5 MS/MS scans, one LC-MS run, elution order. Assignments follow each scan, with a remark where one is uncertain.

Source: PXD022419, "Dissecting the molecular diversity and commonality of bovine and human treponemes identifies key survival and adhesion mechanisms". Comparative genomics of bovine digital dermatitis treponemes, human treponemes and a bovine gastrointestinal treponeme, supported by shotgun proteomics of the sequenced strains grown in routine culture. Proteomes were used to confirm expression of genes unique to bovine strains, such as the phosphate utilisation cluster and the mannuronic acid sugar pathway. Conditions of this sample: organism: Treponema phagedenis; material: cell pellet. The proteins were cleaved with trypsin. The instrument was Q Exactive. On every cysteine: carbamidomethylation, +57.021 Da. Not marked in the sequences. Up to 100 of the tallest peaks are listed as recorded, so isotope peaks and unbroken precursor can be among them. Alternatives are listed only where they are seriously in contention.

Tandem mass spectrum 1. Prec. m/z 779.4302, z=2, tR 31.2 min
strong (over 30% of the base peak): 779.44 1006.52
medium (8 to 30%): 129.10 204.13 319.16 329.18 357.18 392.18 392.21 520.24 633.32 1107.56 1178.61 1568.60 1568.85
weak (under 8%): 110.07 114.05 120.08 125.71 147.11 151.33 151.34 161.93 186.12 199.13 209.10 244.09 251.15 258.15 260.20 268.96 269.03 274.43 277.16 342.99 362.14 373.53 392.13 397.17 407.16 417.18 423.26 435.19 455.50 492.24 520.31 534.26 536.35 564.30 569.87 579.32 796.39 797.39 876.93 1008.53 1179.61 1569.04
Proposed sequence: KLHATPLYSNLDGK at M+1, 0.99
Theoretical neutral mass: 1555.8358 Da | Source protein: DEAD/DEAH box helicase (FUT82_06630, A0A0B7GQG5)
Peak identities:
110.07: immonium H
129.10: y1-H2O
147.11: y1
186.12: y2-H2O
204.13: y2
319.16: y3
633.32: y6
796.39: y7
797.39: y7 13C
1006.52: y9
1107.56: y10
1178.61: y11
1179.61: y11 13C

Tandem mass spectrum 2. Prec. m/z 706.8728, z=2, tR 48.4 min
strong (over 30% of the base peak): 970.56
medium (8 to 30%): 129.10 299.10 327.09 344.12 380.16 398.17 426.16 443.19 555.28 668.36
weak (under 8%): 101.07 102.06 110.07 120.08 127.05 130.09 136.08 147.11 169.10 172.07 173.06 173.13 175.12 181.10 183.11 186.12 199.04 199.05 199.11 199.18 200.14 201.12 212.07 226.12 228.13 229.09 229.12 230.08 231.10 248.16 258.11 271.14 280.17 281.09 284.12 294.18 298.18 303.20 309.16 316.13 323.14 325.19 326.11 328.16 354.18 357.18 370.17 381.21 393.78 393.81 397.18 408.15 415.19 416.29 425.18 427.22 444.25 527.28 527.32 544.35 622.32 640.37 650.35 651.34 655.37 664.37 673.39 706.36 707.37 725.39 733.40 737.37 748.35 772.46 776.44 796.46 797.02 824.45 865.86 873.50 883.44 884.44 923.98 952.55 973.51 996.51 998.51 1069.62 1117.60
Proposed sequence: N[+0.9840]GGNVPTVEQIGVK, 0.85 / NGGN[+0.9840]VPTVEQIGVK, 0.10
These differ only in where the modification sits.
Theoretical neutral mass: 1411.7307 Da | Source protein: Restriction endonuclease subunit M (FUT82_14570, A0AAE6IVJ0)
Peak identities, assuming the first:
101.07: immonium Q
102.06: immonium E
129.10: y1-H2O
130.09: y1-NH3
147.11: y1
172.07: int. GN
173.06: b2
173.13: int. TV-CO
181.10: int. PT-H2O
183.11: int. TV-H2O
199.11: int. PT
201.12: int. TV
212.07: b3-H2O
229.09: int. GGN
229.12: int. VE
230.08: b3
258.11: int. EQ
271.14: int. GNV
280.17: int. VPT-H2O
298.18: int. VPT
303.20: y3
316.13: a4
326.11: b4-H2O
327.09: b4-NH3
328.16: int. GGNV
344.12: b4
357.18: int. VEQ
415.19: a5
416.29: y4
425.18: b5-H2O
426.16: b5-NH3
427.22: int. PTVE
443.19: b5
527.32: y5-NH3
544.35: y5
555.28: int. PTVEQ
655.37: y6-H2O
668.36: int. PTVEQI
673.39: y6
772.46: y7
873.50: y8
952.55: y9-H2O
970.56: y9
1069.62: y10

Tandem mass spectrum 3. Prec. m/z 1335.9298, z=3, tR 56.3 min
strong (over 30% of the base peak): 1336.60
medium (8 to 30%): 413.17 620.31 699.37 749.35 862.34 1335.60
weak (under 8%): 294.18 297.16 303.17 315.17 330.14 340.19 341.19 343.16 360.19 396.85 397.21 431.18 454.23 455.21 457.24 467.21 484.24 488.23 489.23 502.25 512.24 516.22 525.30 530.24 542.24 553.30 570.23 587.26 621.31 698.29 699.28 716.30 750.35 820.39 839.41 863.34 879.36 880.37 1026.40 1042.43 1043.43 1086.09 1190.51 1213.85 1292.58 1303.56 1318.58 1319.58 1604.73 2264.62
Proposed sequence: AEETVPVEEMNENSSEEVN[+0.9840]GNAEKIESTEEPIEGGVQ at M+1, 0.25 / AEETVPVEEMNENSSEEVNGNAEKIESTEEPIEGGVQ at M+2, 0.20
The 1 Da shift has two readings: isotope or deamidation.
Peak identities, assuming the first:
303.17: y3
340.19: int. EPI
341.19: int. EPI 13C
343.16: y4-NH3
360.19: y4
397.21: int. PIEG
413.17: b4-H2O
431.18: b4
454.23: int. PIEGG
455.21: int. PVEE
489.23: y5
502.25: a5
512.24: b5-H2O
530.24: b5
553.30: int. PIEGGV
699.37: y7
1335.60: parent³⁺

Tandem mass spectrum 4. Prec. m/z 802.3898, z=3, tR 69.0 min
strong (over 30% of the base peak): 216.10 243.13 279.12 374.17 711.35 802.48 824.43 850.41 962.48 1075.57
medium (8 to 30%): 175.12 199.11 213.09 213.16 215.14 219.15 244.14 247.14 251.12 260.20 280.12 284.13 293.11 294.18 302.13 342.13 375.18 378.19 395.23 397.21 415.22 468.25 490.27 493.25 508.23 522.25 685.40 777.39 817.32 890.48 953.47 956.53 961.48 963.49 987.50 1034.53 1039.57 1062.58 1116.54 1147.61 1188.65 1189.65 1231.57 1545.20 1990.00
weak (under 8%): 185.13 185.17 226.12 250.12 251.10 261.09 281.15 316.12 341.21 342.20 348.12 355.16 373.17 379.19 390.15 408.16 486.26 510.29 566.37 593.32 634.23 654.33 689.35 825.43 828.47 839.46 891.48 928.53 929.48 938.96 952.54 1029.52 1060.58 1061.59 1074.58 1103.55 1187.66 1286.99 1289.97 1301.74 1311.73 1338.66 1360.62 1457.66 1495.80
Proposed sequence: EKDLNIFSPEDYEIGMQTFK at M+1, 0.99
Theoretical neutral mass: 2403.1304 Da
Peak identities:
294.18: y2
355.16: b3-H2O
373.17: b3
395.23: y3
468.25: b4-H2O
486.26: b4
654.33: y5
711.35: y6
824.43: y7
929.48: b8-H2O
953.47: y8
1116.54: y9
1231.57: y10
1360.62: y11
1457.66: y12

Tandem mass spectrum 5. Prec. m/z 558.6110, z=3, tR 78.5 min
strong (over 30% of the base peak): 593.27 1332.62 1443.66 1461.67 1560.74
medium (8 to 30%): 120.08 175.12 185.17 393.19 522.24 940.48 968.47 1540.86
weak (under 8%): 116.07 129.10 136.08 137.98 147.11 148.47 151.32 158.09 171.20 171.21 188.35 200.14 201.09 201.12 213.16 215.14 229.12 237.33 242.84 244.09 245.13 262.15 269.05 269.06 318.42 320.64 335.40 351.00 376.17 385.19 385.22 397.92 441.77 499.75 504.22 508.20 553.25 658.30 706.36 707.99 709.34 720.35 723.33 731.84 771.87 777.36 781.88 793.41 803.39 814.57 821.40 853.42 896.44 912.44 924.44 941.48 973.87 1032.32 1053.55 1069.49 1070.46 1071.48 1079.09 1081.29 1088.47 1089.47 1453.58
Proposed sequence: IVENIETFLAEMSR with a sodium ion in place of a proton (+21.982 Da); the site is not settled, 0.90
Source protein: Large ribosomal subunit protein uL1 (rplA, A0A0B7GTZ5)
Peak identities:
120.08: immonium F
158.09: y1-NH3
175.12: y1
185.17: a2
201.09: int. AE
201.12: int. VE-CO
213.16: b2
229.12: int. VE
244.09: int. EN
245.13: y2-NH3
262.15: y2
376.17: y3-NH3
393.19: y3
504.22: y4-H2O
508.20: int. ENIE[+21.9819]
522.24: y4
553.25: y9²⁺
593.27: y5
658.30: y11-NH3²⁺
706.36: y6
720.35: b6
771.87: y13-H2O²⁺
793.41: a7
803.39: b7-H2O
821.40: b7
940.48: a8
941.48: a8 13C
968.47: b8
1088.47: y9-NH3
1089.47: y9-NH3 13C
1332.62: y11
1443.66: y12-H2O
1461.67: y12
1560.74: y13